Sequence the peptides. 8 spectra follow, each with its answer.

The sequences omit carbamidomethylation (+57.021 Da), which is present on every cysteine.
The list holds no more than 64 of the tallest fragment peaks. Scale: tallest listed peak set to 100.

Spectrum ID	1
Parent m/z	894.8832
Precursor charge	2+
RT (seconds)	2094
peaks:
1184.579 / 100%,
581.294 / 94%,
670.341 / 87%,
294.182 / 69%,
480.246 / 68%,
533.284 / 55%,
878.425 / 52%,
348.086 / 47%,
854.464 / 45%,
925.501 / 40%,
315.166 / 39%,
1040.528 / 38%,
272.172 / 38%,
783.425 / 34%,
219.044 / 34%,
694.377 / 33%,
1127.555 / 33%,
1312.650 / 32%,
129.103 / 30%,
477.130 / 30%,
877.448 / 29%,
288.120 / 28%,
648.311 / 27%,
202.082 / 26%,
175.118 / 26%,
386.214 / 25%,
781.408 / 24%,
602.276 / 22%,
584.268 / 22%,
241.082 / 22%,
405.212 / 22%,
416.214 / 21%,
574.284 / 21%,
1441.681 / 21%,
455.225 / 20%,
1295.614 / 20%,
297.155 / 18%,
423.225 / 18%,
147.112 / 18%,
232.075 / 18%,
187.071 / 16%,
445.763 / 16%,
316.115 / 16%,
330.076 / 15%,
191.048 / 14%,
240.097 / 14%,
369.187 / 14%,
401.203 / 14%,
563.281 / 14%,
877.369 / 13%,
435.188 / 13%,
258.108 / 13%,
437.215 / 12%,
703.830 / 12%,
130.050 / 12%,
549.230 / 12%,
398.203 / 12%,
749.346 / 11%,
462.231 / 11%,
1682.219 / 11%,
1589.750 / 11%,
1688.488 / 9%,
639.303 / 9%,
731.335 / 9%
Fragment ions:
* 175.118 = y1
* 272.172 = y2
* 386.214 = y3
* 533.284 = y4
* 670.341 = y5
* 783.425 = y6
* 854.464 = y7
* 925.501 = y8
* 1040.528 = y9
* 1127.555 = y10
* 1184.579 = y11
* 1312.650 = y12
* 1441.681 = y13
* 369.187 = y3-NH3
* 1295.614 = y12-NH3
* 648.311 = y12-NH3++
* 258.108 = int DAA
* 316.115 = int GEE
Leading candidate: CGEEQGSDAALHFNPR at M+1
Match probability: 90%
Mods: only the fixed ones
Elemental formula: C73H110N24O27S
Observed mass: 1787.752 Da (M+1 peak)

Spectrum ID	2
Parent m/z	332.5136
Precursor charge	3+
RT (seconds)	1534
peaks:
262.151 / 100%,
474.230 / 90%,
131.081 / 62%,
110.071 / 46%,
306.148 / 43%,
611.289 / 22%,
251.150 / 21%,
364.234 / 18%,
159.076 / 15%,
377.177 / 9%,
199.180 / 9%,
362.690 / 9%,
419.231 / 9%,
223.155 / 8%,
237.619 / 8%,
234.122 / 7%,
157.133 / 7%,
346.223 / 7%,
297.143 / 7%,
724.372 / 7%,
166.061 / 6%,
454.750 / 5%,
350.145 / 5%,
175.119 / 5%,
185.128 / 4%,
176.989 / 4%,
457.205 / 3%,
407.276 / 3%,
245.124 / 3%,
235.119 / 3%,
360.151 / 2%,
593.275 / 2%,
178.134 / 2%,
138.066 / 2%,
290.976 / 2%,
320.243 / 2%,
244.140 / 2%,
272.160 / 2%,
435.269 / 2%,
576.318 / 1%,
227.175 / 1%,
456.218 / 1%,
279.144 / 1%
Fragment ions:
* 175.119 = y1
* 262.151 = y2
* 377.177 = y3
* 474.230 = y4
* 237.619 = y4++
* 611.289 = y5
* 306.148 = y5++
* 724.372 = y6
* 362.690 = y6++
* 419.231 = y7++
* 454.750 = y8++
* 159.076 = b2
* 272.160 = b3
* 244.140 = y2-H2O
* 245.124 = y2-NH3
* 360.151 = y3-NH3
* 456.218 = y4-H2O
* 457.205 = y4-NH3
* 593.275 = y5-H2O
* 297.143 = y5-H2O++
* 131.081 = a2
* 157.133 = int AL-CO
* 185.128 = int AL
* 199.180 = int LL-CO
* 223.155 = int LH-CO
* 227.175 = int LL
* 235.119 = int HP
* 251.150 = int LH
* 350.145 = int HPD
* 364.234 = int LLH
* 435.269 = int ALLH
* 110.071 = immonium H
Leading candidate: SALLHPDSR
Match probability: 99%
Mods: none
Elemental formula: C42H70N14O14
Observed mass: 994.519 Da

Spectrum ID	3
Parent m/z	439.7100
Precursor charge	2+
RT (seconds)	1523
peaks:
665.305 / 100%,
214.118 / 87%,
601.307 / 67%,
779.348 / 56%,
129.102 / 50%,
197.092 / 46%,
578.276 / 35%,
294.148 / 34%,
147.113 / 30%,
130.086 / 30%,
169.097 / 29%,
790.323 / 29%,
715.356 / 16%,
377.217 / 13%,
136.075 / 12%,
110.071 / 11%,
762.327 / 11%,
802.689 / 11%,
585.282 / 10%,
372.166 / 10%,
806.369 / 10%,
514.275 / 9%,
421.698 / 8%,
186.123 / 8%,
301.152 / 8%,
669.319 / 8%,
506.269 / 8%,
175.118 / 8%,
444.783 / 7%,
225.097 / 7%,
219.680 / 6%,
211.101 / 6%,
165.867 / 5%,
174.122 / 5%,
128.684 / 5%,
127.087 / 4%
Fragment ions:
* 147.113 = y1
* 294.148 = y2
* 578.276 = y4
* 665.305 = y5
* 779.348 = y6
* 214.118 = b2
* 301.152 = b3
* 585.282 = b5
* 129.102 = y1-H2O
* 130.086 = y1-NH3
* 377.217 = y3-CH4SO
* 514.275 = y4-CH4SO
* 601.307 = y5-CH4SO
* 715.356 = y6-CH4SO
* 762.327 = y6-NH3
* 197.092 = b2-NH3
* 186.123 = a2
* 225.097 = int SH
* 372.166 = int SHF
* 110.071 = immonium H
Leading candidate: VNSHFM[+15.9949]K
Match probability: 90%
Mods: oxidation on M6
Elemental formula: C38H59N11O11S
Observed mass: 877.405 Da

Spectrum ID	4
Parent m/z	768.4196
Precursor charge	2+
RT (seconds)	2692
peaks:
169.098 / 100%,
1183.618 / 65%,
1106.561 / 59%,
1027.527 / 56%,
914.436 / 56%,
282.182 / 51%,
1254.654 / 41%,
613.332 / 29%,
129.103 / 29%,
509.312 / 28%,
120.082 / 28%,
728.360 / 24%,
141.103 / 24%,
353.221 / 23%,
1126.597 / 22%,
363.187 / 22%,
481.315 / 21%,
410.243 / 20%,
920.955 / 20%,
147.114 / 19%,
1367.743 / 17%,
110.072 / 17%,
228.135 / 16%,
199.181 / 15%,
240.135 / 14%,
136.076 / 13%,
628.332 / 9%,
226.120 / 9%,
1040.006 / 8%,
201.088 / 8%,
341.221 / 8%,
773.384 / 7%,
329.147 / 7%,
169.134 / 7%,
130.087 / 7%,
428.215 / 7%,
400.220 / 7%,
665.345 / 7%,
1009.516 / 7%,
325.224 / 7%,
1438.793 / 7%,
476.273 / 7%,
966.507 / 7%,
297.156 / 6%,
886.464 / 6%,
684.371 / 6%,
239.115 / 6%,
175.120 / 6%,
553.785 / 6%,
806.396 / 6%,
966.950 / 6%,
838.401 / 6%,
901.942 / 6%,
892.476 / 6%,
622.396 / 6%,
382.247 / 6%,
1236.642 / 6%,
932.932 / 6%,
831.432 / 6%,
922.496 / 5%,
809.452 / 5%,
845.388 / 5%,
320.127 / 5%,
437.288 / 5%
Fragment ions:
* 147.114 = y1
* 363.187 = y3
* 476.273 = y4
* 613.332 = y5
* 728.360 = y6
* 914.436 = y7
* 1027.527 = y8
* 1126.597 = y9
* 1183.618 = y10
* 1254.654 = y11
* 1367.743 = y12
* 684.371 = y12++
* 1438.793 = y13
* 169.098 = b2
* 282.182 = b3
* 353.221 = b4
* 410.243 = b5
* 509.312 = b6
* 622.396 = b7
* 129.103 = y1-H2O
* 130.087 = y1-NH3
* 1009.516 = y8-H2O
* 1236.642 = y11-H2O
* 141.103 = a2
* 325.224 = a4
* 382.247 = a5
* 481.315 = a6
* 228.135 = int AGV
* 341.221 = int LAGV
* 110.072 = immonium H
Leading candidate: PALAGVLWDHLSEK
Match probability: 99%
Mods: none
Elemental formula: C71H110N18O20
Observed mass: 1534.825 Da

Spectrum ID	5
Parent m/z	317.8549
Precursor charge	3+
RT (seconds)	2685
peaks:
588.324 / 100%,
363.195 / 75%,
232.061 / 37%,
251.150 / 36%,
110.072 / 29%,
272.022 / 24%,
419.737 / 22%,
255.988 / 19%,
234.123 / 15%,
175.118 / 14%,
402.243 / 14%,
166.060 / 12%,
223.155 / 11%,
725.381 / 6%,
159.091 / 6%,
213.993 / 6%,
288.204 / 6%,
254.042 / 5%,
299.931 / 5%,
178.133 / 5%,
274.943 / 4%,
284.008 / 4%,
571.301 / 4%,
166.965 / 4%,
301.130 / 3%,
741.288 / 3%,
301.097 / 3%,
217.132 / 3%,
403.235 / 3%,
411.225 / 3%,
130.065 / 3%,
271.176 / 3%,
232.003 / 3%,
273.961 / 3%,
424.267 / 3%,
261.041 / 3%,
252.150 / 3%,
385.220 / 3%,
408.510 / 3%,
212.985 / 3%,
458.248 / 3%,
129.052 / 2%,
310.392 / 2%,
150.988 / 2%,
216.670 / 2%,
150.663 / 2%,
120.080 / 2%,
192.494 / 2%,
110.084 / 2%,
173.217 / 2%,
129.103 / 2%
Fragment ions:
* 175.118 = y1
* 288.204 = y2
* 402.243 = y3
* 588.324 = y4
* 725.381 = y5
* 363.195 = y5++
* 419.737 = y6++
* 271.176 = y2-NH3
* 385.220 = y3-NH3
* 571.301 = y4-NH3
* 411.225 = y6-NH3++
* 223.155 = int LH-CO
* 251.150 = int LH
* 301.130 = int WN
* 110.072 = immonium H
* 159.091 = immonium W
Leading candidate: LLHWNIR
Match probability: 99%
Mods: none
Elemental formula: C45H70N14O9
Observed mass: 950.543 Da

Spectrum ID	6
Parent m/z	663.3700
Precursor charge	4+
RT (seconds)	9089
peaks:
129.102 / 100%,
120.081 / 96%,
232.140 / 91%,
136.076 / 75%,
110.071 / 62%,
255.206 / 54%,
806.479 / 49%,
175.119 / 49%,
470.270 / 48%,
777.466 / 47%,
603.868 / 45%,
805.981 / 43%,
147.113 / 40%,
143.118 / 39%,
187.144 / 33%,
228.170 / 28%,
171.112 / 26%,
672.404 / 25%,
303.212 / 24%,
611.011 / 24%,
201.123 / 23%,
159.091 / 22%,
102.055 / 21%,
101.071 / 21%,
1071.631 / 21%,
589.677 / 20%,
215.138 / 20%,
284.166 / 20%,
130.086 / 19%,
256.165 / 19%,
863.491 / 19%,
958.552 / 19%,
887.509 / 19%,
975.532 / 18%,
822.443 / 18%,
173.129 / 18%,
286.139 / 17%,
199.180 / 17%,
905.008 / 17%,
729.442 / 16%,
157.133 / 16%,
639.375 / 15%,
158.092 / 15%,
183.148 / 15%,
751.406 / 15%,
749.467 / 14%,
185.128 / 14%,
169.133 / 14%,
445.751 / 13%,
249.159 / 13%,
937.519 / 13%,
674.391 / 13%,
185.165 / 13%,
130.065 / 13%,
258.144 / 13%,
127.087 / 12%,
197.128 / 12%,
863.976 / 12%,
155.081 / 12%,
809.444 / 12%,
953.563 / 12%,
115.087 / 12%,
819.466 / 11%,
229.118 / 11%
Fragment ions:
* 175.119 = y1
* 232.140 = y2
* 603.868 = y11++
* 672.404 = y12++
* 777.466 = y14++
* 805.981 = y15++
* 863.491 = y16++
* 158.092 = y1-NH3
* 102.055 = a1
* 286.139 = int LDG
* 101.071 = immonium Q
* 110.071 = immonium H
* 806.479 = y15++ isotope
Leading candidate: EGIRPQIMN[+0.9840]GPLHPRPLVALLDGR
Match probability: 90%
Mods: deamidation on N9
Elemental formula: C117H196N36O32S
Observed mass: 2649.451 Da

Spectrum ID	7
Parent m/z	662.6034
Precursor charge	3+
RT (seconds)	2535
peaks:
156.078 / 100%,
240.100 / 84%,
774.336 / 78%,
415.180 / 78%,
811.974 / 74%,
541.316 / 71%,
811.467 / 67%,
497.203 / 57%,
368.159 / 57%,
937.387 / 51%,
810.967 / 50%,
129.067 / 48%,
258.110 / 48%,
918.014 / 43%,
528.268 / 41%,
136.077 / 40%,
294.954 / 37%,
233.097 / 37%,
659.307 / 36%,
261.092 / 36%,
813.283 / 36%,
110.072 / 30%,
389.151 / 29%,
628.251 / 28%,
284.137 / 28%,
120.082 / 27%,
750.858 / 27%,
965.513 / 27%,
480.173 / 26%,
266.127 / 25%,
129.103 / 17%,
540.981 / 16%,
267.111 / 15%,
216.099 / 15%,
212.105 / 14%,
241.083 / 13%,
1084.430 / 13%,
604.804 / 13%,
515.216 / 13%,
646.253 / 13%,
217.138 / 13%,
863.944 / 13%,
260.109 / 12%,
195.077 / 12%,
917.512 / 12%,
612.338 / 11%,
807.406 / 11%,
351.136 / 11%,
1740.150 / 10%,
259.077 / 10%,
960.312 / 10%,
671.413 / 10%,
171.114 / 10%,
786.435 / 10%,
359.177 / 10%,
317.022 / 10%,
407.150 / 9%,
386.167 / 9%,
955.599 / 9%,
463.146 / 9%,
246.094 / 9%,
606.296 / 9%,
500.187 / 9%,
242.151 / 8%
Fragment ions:
* 156.078 = y1
* 284.137 = y2
* 415.180 = y3
* 528.268 = y4
* 659.307 = y5
* 774.336 = y6
* 937.387 = y7
* 1084.430 = y8
* 258.110 = b2
* 386.167 = b3
* 515.216 = b4
* 646.253 = b5
* 266.127 = y2-H2O
* 267.111 = y2-NH3
* 240.100 = b2-H2O
* 241.083 = b2-NH3
* 368.159 = b3-H2O
* 497.203 = b4-H2O
* 628.251 = b5-H2O
* 233.097 = int EM-CO
* 260.109 = int MQ
* 261.092 = int EM
* 389.151 = int QEM
* 110.072 = immonium H
* 136.077 = immonium Y
Leading candidate: EQQEMQQM[+15.9949]YDMIMQH
Match probability: 99%
Mods: oxidation on M8
Elemental formula: C80H124N22O29S4
Observed mass: 1984.788 Da

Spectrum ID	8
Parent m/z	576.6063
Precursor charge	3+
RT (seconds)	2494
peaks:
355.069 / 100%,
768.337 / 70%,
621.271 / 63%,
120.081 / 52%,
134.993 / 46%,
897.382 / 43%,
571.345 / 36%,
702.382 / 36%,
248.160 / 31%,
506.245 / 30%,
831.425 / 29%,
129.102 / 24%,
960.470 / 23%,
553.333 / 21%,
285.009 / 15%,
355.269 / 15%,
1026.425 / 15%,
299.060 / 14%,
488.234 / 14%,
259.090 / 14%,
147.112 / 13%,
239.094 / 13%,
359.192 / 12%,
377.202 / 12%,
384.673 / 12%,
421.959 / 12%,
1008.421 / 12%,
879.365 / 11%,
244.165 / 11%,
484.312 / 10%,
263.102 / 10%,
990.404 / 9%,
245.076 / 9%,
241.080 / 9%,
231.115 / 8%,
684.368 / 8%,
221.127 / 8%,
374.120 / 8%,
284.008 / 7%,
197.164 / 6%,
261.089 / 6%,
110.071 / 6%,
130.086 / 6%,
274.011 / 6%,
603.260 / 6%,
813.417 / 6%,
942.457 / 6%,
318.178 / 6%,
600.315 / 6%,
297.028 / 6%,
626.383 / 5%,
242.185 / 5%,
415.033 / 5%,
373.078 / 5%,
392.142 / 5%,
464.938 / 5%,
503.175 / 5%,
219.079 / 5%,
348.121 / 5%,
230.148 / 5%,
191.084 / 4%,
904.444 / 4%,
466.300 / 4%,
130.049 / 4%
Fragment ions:
* 147.112 = y1
* 248.160 = y2
* 377.202 = y3
* 506.245 = y4
* 621.271 = y5
* 768.337 = y6
* 384.673 = y6++
* 897.382 = y7
* 1026.425 = y8
* 242.185 = b2
* 355.269 = b3
* 484.312 = b4
* 571.345 = b5
* 702.382 = b6
* 831.425 = b7
* 960.470 = b8
* 129.102 = y1-H2O
* 130.086 = y1-NH3
* 230.148 = y2-H2O
* 359.192 = y3-H2O
* 488.234 = y4-H2O
* 603.260 = y5-H2O
* 879.365 = y7-H2O
* 1008.421 = y8-H2O
* 466.300 = b4-H2O
* 553.333 = b5-H2O
* 684.368 = b6-H2O
* 813.417 = b7-H2O
* 942.457 = b8-H2O
* 191.084 = int SM-CO
* 219.079 = int SM
* 241.080 = int EE-H2O
* 245.076 = int DE
* 259.090 = int EE
* 261.089 = int ME
* 263.102 = int FD
* 348.121 = int ESM
* 374.120 = int DEE
* 392.142 = int EFD
* 120.081 = immonium F
Leading candidate: KLIESMEEFDEETK
Match probability: 99%
Mods: none
Elemental formula: C74H118N16O29S
Observed mass: 1726.797 Da

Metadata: Organism of origin: Homo sapiens. Ions fragmented via HCD.